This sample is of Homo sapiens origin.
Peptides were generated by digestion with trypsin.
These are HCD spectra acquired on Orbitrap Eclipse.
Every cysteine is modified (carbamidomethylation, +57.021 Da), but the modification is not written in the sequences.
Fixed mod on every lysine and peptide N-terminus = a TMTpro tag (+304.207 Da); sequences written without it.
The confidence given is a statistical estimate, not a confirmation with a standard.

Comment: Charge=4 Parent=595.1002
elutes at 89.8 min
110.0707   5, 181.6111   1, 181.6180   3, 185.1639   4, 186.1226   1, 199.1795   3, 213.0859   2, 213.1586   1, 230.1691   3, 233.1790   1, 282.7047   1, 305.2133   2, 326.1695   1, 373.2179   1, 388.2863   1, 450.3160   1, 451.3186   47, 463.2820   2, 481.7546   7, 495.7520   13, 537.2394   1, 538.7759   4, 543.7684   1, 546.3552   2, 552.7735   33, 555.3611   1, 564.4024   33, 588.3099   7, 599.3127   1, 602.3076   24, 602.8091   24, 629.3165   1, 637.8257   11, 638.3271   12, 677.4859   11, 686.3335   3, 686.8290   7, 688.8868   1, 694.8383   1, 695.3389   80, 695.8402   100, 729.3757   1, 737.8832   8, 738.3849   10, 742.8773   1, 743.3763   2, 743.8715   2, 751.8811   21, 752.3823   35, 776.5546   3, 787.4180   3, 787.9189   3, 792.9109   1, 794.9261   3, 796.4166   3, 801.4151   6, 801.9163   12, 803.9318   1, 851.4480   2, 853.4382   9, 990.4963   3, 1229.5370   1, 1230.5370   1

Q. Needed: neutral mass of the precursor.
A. The neutral mass is 2376.372 Da, from (m/z − 1.00728) × 4.

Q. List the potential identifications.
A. {"GTMTTGHNVADLVVILK": "very high, 99%"}

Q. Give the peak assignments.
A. 110.0707 = imm(H); 185.1639 = int. LV-CO; 213.1586 = int. LV; 282.7047 = y(2)^2; 305.2133 = tag ion; 451.3186 = y(1); 463.2820 = b(2); 495.7520 = b(7)^2; 543.7684 = b(8)-H2O^2; 552.7735 = b(8)^2; 564.4024 = y(2); 602.3076 = b(9)^2; 602.8091 = b(9)^2 iso1; 629.3165 = b(10)-NH3^2; 637.8257 = b(10)^2; 638.3271 = b(10)^2 iso1; 677.4859 = y(3); 686.3335 = b(11)-H2O^2; 686.8290 = b(11)-NH3^2; 695.3389 = b(11)^2; 695.8402 = b(11)^2 iso1; 742.8773 = b(12)-H2O^2; 743.3763 = b(12)-H2O^2 iso1; 743.8715 = b(12)-H2O^2 iso2; 751.8811 = b(12)^2; 752.3823 = b(12)^2 iso1; 776.5546 = y(4); 796.4166 = b(5); 801.4151 = b(13)^2; 853.4382 = b(6); 990.4963 = b(7)

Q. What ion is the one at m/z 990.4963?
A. m/z: 990.4963 | Ion: b(7) | Description: the first 7 residues (GTMTTGH), charge 1+

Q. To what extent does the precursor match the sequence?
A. The calculated m/z is 595.0997, so the error is +0.9 ppm.